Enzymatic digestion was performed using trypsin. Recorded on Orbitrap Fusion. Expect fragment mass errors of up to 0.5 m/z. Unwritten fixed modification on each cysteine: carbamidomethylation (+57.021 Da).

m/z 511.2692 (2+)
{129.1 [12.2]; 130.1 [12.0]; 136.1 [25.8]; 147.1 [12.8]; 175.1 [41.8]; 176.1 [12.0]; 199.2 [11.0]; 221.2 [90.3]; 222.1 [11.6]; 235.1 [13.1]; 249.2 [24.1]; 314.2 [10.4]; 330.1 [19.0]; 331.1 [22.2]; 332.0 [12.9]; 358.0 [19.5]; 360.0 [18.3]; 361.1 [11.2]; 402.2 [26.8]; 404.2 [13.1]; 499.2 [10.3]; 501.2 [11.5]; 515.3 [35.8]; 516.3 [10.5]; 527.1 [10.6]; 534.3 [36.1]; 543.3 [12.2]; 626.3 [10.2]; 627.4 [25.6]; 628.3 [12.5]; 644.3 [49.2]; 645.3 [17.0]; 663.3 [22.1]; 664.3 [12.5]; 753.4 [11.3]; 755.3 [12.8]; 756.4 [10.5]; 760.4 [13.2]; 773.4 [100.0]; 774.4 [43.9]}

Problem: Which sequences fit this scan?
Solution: TFEEIINR [99%]

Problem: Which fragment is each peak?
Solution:
175.1 → y1
221.2 → a2
249.2 → b2
360.0 → b3-H2O
402.2 → y3
515.3 → y4
516.3 → y4 isotope
626.3 → y5-H2O
644.3 → y5
645.3 → y5 isotope
755.3 → y6-H2O
773.4 → y6
774.4 → y6 isotope